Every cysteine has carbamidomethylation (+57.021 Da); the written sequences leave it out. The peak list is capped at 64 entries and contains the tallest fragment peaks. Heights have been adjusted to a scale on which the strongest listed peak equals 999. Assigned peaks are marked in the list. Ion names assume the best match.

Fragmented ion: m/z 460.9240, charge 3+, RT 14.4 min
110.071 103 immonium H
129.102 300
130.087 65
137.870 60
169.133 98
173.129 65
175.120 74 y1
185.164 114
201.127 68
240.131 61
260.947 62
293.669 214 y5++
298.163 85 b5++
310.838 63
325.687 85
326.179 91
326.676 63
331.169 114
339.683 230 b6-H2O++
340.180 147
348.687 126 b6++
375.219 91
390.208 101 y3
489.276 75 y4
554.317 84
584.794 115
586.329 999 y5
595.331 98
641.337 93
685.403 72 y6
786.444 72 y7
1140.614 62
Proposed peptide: KLESHTVPVQSR 99%
Elemental formula: C59H101N19O19; Calculated mass: 1379.7521 Da; Precursor error: -1.4 ppm; Intensity explained: 52%; Cleavages seen: 6 of 11; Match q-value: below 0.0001; Protein's organism: Mus musculus; Order not fixed by the main ion series: K1-H5, Q10-S11

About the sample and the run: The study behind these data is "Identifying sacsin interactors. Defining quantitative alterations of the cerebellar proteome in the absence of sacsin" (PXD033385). Organisms in this study: Homo sapiens and Mus musculus. Mouse cerebellum lysed in 8 M urea, in-solution trypsin digestion, label-free nLC-ESI-MS/MS on Orbitrap Exploris 480; sacsin immunoprecipitation eluates from differentiated SH-SY5Y cells analysed on Q Exactive HF. Sample conditions: strain: C57BL/6; material: cerebellum; genotype: wild type; extract: whole tissue lysate (8 M urea); method: Orbitrap Exploris 480. Enzymatic digestion was performed using trypsin. Fragmentation: HCD.